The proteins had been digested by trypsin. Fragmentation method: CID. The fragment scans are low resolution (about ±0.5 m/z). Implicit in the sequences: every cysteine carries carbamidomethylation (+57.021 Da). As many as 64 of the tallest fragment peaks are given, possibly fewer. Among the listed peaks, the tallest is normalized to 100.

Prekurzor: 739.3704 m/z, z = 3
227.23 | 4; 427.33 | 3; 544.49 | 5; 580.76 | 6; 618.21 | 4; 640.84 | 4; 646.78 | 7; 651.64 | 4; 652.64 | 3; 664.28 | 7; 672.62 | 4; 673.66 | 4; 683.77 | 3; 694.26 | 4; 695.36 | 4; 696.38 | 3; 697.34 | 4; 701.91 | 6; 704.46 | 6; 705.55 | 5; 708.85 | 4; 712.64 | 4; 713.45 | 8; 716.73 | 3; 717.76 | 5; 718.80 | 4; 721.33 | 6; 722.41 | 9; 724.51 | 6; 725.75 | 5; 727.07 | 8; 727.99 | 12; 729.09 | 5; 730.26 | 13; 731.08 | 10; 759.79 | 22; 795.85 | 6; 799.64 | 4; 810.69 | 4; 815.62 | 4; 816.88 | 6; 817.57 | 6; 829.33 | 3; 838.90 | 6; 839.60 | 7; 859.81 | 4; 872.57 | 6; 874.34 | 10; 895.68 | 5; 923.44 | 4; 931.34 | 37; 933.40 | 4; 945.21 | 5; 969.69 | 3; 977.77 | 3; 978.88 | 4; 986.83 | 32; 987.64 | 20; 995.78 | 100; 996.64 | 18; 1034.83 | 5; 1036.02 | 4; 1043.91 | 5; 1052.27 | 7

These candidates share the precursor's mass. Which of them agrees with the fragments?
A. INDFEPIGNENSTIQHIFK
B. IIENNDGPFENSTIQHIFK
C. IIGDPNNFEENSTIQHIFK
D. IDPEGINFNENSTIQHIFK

Choice B (IIENNDGPFENSTIQHIFK). Matched b and y ions by option: 7 for A, 10 for B, 7 for C and 3 for D.

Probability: 0.99
Interpreted peaks:
y13^2: 759.79
y14^2 +D: 816.88
y15^2 +N: 874.34
y16^2 +N: 931.34
y17^2 +E: 995.78
b2 +II: 227.23
y17-H2O^2 or y17-NH3^2: 986.83